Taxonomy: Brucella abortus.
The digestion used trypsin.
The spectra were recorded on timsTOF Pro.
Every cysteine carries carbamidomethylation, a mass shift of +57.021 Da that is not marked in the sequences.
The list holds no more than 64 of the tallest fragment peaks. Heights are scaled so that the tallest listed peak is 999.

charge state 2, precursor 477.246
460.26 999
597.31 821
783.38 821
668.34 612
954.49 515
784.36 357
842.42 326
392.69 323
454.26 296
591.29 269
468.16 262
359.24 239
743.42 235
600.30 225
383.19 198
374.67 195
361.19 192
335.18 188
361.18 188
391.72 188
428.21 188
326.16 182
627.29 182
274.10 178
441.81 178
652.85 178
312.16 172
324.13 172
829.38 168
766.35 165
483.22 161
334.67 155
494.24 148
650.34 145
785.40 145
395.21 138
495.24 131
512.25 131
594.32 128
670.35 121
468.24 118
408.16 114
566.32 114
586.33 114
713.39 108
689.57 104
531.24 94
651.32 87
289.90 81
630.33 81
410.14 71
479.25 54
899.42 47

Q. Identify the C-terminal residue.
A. Arginine, R.

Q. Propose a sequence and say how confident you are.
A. GLDAHVGER (0.99)

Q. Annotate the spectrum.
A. 334.67 y6++ | 361.19 y3+ | 383.19 y7-H2O++ | 460.26 y4+ | 468.24 p-H2O++ | 494.24 b5+ | 597.31 y5+ | 650.34 b7+ | 651.32 y6-NH3+ | 668.34 y6+ | 766.35 y7-NH3+ | 783.38 y7+

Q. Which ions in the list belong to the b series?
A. b5 and b7.

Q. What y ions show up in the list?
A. y3, y4, y5, y6 and y7.

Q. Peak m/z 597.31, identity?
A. That peak, m/z 597.31, is y5+: the last 5 residues (HVGER), charge 1+.